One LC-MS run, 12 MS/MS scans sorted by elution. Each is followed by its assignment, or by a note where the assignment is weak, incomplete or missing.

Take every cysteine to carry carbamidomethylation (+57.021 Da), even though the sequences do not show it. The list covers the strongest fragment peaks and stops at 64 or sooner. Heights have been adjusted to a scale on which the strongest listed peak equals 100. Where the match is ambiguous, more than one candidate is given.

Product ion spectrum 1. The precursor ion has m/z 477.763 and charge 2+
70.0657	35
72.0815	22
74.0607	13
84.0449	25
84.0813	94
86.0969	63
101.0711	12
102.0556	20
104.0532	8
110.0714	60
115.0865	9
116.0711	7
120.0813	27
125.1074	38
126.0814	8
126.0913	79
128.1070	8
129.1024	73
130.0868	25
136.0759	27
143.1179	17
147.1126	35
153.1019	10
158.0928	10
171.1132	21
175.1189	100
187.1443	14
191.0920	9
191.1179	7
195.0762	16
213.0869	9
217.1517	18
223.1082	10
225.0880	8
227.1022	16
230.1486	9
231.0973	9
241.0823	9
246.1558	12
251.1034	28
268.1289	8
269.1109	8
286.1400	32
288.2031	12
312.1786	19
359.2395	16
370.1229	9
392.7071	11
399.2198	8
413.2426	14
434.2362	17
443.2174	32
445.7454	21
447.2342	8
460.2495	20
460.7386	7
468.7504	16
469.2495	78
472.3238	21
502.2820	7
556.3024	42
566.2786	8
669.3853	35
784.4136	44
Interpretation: [Acetyl]-KDILMHR (prob. 90%)
Share of listed intensity explained: 46%
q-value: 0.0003
Protein: Cytosolic non-specific dipeptidase (Cndp2, Q9D1A2)
Protein positions: 302-308
Neutral mass: 953.511 Da
Fragment assignments:
175.12  y1
312.18  y2
443.22  y3
556.30  y4
669.39  y5
784.41  y6
392.71  y6²⁺
171.11  b1
286.14  b2
399.22  b3
158.09  y1-NH3
268.13  b2-H2O
269.11  b2-NH3
143.12  a1
469.25  precursor-NH3²⁺
84.08  K-NH3 immonium
86.10  L/I immonium
104.05  M immonium
110.07  H immonium

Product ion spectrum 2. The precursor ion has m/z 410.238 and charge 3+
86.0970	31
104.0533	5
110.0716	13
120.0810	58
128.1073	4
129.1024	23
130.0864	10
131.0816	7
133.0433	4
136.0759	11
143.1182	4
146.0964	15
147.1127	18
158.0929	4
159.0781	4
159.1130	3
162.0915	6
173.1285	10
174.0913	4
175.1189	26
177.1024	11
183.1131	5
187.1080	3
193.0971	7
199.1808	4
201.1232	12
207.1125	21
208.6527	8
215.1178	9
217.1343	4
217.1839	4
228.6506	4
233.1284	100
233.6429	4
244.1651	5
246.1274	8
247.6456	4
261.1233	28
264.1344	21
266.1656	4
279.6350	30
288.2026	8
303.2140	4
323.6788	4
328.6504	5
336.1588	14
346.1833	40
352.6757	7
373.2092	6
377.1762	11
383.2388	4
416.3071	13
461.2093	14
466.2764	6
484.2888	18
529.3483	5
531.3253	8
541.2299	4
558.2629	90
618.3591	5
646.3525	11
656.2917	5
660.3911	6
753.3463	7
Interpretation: [Delta:H(2)C(2)]-SRLTVDDIRK (prob. 60%); or anything else (prob. 40%)
Neutral mass: 1227.692 Da
Fragment assignments:
147.11  y1
303.21  y2
208.65  y3²⁺
531.33  y4
266.17  y4²⁺
646.35  y5
323.68  y5²⁺
373.21  y6²⁺
383.24  b3
484.29  b4
129.10  y1-H2O
130.09  y1-NH3
466.28  b4-H2O
233.64  b4-H2O²⁺
86.10  L/I immonium

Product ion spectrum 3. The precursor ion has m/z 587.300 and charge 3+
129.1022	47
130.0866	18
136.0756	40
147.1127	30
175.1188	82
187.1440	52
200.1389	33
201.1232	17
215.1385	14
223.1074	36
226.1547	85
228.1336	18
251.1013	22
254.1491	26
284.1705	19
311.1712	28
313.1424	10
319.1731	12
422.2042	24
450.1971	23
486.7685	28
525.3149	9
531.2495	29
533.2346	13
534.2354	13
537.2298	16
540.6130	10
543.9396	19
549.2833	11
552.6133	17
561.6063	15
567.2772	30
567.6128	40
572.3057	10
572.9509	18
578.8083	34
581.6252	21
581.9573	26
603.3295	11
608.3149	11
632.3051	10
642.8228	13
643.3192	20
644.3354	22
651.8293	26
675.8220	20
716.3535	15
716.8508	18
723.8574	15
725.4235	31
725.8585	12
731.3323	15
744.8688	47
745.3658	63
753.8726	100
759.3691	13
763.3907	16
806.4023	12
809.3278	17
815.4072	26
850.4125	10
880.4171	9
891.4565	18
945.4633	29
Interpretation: [Delta:H(2)C(2)]-NLGFSAGDREENIRR (prob. 40%); or anything else (prob. 60%)
Neutral mass: 1758.878 Da
Fragment assignments:
175.12  y1
486.77  y7²⁺
608.31  y10²⁺
651.83  y11²⁺
753.87  y13²⁺
540.61  y14³⁺
254.15  b2
311.17  b3
642.82  y11-H2O²⁺
643.32  y11-NH3²⁺
716.35  y12-H2O²⁺
716.85  y12-NH3²⁺
744.87  y13-H2O²⁺
745.37  y13-NH3²⁺
226.15  a2
581.63  precursor-NH3³⁺
581.96  precursor-NH3³⁺ 13C

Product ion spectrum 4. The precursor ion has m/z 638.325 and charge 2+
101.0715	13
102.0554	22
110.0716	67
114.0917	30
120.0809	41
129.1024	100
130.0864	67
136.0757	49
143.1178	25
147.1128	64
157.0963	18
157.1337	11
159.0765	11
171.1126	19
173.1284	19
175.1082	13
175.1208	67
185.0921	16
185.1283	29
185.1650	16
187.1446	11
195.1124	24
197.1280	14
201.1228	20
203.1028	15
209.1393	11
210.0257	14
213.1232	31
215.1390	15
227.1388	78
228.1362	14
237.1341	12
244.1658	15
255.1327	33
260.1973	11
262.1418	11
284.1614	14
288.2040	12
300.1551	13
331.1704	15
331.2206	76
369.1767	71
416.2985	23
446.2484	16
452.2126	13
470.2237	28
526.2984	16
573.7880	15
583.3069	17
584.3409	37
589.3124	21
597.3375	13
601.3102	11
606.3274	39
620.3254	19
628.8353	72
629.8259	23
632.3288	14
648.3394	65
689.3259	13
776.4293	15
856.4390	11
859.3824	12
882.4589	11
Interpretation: [Delta:H(2)C(2)]-DLNMKPGM[Oxidation]SLK (prob. 65%); or [Delta:H(2)C(2)]-DLNMKP[Oxidation]GMSLK (prob. 20%); or anything else (prob. 15%)
Neutral mass: 1274.635 Da
Fragment assignments (best match):
147.11  y1
260.20  y2
648.34  y6
776.43  y7
255.13  b2
369.18  b3
129.10  y1-H2O
130.09  y1-NH3
584.34  y6-CH4SO
227.14  a2
606.33  precursor-CH4SO²⁺

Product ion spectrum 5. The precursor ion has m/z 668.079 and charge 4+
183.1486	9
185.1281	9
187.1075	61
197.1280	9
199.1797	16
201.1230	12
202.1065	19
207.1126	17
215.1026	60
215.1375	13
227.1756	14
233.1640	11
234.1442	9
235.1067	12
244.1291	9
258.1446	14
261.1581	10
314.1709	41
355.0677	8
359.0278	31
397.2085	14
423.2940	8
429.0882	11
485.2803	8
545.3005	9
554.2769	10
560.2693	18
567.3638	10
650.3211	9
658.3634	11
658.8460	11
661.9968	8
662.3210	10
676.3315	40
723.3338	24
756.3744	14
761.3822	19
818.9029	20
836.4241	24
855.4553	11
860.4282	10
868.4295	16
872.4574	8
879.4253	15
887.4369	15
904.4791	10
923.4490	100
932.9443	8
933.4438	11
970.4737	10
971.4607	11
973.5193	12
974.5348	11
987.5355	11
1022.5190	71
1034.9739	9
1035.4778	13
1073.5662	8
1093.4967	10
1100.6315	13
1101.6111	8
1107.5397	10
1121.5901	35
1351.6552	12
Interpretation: SGVSGIVGM[Oxidation]EVDGLPFHDVHAEMIR with an M+1 precursor (prob. 99%)
Share of listed intensity explained: 22%
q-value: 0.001
Protein: D-glutamate cyclase, mitochondrial (Dglucy, Q8BH86)
Protein positions: 583-607
Neutral mass: 2668.287 Da (M+1 peak)
Fragment assignments:
756.37  y6
855.46  y7
970.47  y8
1107.54  y9
554.28  y9²⁺
1351.66  y11
676.33  y11²⁺
761.38  y13²⁺
818.90  y14²⁺
868.43  y15²⁺
932.94  y16²⁺
1034.97  y18²⁺
723.33  y19³⁺
244.13  b3
933.44  b10
258.14  internal SGI
1035.48  y18²⁺ 13C

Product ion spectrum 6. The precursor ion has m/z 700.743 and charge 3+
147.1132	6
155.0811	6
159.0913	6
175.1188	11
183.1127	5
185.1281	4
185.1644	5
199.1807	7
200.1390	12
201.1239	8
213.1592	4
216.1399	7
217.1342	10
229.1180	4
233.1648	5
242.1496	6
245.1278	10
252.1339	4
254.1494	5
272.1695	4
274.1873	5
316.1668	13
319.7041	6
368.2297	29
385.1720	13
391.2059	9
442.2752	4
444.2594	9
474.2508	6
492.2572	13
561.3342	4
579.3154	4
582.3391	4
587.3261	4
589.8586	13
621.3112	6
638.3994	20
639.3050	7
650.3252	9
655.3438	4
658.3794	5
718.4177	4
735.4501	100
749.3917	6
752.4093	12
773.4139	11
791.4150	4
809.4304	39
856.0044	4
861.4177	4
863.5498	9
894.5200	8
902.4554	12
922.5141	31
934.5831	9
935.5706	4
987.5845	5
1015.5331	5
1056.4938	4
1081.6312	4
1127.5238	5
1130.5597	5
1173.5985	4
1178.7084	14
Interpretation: [Delta:H(2)C(2)]-AGVHTFLGIPFAKPPVGPLR (prob. 85%); or anything else (prob. 15%)
Share of listed intensity explained: 67%
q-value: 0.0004
Neutral mass: 2099.207 Da
Fragment assignments:
175.12  y1
442.28  y4
638.40  y6
319.70  y6²⁺
735.45  y7
368.23  y7²⁺
863.55  y8
934.58  y9
1178.71  y11
589.86  y11²⁺
155.08  b2
254.15  b3
391.21  b4
492.26  b5
752.41  b7
809.43  b8
922.51  b9
718.42  y7-NH3
474.25  b5-H2O
621.31  b6-H2O
791.42  b8-H2O
894.52  a9
200.14  internal AK
217.13  internal PF-CO
245.13  internal PF
316.17  internal PFA
444.26  internal PFAK

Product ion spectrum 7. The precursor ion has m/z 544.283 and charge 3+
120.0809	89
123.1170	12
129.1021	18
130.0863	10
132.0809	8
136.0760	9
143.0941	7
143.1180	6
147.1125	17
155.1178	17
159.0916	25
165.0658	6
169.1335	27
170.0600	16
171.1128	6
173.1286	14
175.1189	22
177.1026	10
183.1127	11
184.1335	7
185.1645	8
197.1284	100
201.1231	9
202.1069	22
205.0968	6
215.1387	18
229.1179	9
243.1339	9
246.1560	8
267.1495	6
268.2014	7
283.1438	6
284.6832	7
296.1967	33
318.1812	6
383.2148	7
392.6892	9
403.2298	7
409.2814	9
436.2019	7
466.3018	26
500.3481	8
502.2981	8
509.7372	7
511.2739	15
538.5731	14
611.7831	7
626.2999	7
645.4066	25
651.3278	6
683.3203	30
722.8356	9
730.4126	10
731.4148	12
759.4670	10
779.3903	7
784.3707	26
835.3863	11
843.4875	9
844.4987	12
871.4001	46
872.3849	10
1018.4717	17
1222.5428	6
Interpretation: [Delta:H(2)C(2)]-LGVLGFFSTGDQHAR (prob. 90%)
Share of listed intensity explained: 55%
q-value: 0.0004
Neutral mass: 1629.827 Da
Fragment assignments:
175.12  y1
246.16  y2
383.21  y3
511.27  y4
626.30  y5
683.32  y6
784.37  y7
392.69  y7²⁺
871.40  y8
436.20  y8²⁺
1018.47  y9
509.74  y9²⁺
611.78  y11²⁺
197.13  b2
296.20  b3
409.28  b4
466.30  b5
169.13  a2
268.20  a3
143.12  internal LG-CO
171.11  internal LG
177.10  internal GF-CO
205.10  internal GF
318.18  internal LGF
120.08  F immonium

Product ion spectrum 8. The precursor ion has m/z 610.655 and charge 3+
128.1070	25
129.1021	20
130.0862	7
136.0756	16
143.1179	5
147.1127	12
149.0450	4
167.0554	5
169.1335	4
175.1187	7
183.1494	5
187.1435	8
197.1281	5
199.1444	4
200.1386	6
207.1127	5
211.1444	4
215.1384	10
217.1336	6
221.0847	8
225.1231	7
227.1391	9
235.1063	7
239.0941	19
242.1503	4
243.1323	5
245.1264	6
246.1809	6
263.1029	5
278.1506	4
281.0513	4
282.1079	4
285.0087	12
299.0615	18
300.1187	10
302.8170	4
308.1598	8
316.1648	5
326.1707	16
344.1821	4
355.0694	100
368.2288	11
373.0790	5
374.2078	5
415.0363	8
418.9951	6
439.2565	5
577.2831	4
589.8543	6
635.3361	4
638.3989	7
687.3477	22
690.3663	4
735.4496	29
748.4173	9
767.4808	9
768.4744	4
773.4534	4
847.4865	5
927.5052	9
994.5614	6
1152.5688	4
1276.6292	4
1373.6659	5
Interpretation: [Acetyl]-LSTLPSDFCGLTHLVK (prob. 85%); or anything else (prob. 15%)
Share of listed intensity explained: 30%
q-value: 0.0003
Protein: Leucine-rich repeat-containing protein 59 (Lrrc59, Q922Q8)
Protein positions: 51-66
Neutral mass: 1828.943 Da
Fragment assignments:
147.11  y1
246.18  y2
767.48  y7
927.51  y8
1276.63  y11
1373.67  y12
687.35  y12²⁺
243.13  b2
344.18  b3
129.10  y1-H2O
130.09  y1-NH3
225.12  b2-H2O
326.17  b3-H2O
439.26  b4-H2O
128.11  a1
215.14  a2
282.11  internal PSD-H2O
300.12  internal PSD

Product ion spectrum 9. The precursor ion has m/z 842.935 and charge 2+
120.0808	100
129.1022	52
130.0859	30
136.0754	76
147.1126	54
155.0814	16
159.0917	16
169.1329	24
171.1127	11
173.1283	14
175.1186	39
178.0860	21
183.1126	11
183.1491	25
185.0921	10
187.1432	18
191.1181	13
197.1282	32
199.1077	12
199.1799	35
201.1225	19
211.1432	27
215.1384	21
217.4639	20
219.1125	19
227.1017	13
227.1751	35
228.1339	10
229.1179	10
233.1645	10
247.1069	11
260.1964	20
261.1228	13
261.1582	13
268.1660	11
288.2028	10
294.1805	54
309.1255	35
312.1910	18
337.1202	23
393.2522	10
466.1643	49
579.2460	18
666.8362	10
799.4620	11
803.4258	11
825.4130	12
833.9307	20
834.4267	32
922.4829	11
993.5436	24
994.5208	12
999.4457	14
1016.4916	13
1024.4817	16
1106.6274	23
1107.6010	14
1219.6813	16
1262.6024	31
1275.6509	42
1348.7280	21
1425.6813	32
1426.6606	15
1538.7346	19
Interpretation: [Acetyl]-YMELLALRDDYIK (prob. 85%); or anything else (prob. 15%)
Share of listed intensity explained: 41%
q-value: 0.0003
Protein: Myotubularin (Mtm1, Q9Z2C5)
Protein positions: 557-569
Neutral mass: 1683.855 Da
Fragment assignments:
147.11  y1
260.20  y2
922.48  y7
993.54  y8
1106.63  y9
1219.68  y10
1348.73  y11
337.12  b2
466.16  b3
579.25  b4
1262.60  b10
1425.68  b11
1538.73  b12
129.10  y1-H2O
130.09  y1-NH3
178.09  a1
309.13  a2
833.93  precursor-H2O²⁺
834.43  precursor-NH3²⁺
136.08  Y immonium

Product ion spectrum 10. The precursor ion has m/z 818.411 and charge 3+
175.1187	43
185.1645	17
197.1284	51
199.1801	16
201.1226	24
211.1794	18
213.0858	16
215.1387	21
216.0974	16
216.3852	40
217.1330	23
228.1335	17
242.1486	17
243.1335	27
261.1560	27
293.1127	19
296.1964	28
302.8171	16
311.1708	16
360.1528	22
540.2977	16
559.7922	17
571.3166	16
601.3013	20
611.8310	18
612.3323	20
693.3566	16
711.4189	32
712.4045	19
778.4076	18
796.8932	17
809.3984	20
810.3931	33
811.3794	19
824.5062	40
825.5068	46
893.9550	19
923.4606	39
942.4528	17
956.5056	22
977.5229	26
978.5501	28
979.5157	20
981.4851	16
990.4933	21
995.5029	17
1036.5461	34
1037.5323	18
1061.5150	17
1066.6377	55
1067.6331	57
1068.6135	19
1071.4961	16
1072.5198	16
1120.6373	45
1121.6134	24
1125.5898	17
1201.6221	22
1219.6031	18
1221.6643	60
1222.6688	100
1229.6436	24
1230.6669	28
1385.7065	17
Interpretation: [Delta:H(2)C(2)]-IGNNFM[Oxidation]DGLKDGIILCEFINK (prob. 40%); or anything else (prob. 60%)
Neutral mass: 2452.211 Da
Fragment assignments:
261.16  y2
923.46  y7
1036.55  y8
197.13  b2
311.17  b3

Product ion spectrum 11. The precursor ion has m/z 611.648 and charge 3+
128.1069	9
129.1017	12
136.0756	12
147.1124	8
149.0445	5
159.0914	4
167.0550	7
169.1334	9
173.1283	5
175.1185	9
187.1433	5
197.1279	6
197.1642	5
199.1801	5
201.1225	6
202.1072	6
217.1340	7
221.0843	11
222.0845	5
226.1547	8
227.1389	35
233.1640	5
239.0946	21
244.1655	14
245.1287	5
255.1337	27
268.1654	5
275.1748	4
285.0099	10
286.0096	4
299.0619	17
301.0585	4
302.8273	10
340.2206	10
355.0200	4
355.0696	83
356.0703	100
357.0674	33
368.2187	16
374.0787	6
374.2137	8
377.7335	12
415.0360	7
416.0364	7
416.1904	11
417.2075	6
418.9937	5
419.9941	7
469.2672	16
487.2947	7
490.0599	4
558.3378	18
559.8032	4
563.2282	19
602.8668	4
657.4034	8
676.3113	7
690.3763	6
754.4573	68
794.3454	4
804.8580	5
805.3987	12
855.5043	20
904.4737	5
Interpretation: [Delta:H(2)C(2)]-NFQM[Oxidation]IPGVVDGEFLPK (prob. 85%); or anything else (prob. 15%)
Share of listed intensity explained: 19%
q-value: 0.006
Protein: Carboxylic ester hydrolase (Ces2g, E9PV38)
Protein positions: 307-322
Neutral mass: 1831.922 Da
Fragment assignments:
147.11  y1
244.17  y2
690.38  y6
805.40  y7
904.47  y8
416.19  b3
563.23  b4
676.31  b5
129.10  y1-H2O
226.15  y2-H2O
227.14  y2-NH3
340.22  y3-NH3
487.29  y4-NH3

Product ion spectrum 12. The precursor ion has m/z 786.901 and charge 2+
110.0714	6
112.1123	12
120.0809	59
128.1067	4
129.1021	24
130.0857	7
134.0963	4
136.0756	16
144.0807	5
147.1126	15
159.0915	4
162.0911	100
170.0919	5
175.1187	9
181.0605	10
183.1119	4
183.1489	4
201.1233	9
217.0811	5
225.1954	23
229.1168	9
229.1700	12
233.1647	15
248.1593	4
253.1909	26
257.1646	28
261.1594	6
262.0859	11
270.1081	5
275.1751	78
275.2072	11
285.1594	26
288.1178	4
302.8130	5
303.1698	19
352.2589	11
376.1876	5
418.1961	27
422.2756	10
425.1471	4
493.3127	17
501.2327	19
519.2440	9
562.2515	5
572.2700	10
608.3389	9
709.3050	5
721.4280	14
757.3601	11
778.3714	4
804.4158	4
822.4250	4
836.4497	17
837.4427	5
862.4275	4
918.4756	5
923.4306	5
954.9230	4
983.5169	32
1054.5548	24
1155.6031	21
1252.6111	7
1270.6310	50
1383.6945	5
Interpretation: [Acetyl]-FLDTAFDLDAFKK (prob. 80%); or anything else (prob. 20%)
Neutral mass: 1571.787 Da
Fragment assignments:
147.11  y1
275.21  y2
422.28  y3
493.31  y4
608.34  y5
721.43  y6
836.45  y7
983.52  y8
1054.55  y9
1155.60  y10
1270.63  y11
303.17  b2
418.20  b3
519.24  b4
129.10  y1-H2O
130.09  y1-NH3
1252.61  y11-H2O
285.16  b2-H2O
501.23  b4-H2O
572.27  b5-H2O
162.09  a1
275.18  a2
201.12  internal LD-CO
217.08  internal DT
229.12  internal LD
270.11  internal DTA-H2O
288.12  internal DTA
376.19  internal FDL
120.08  F immonium

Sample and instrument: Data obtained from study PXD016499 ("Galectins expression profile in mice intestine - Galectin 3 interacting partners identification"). Species sampled: Mus musculus. Sample details: strain: C57BL/6; material: jejunum enterocytes. The digesting enzyme was trypsin. MS2 fragmentation method: HCD.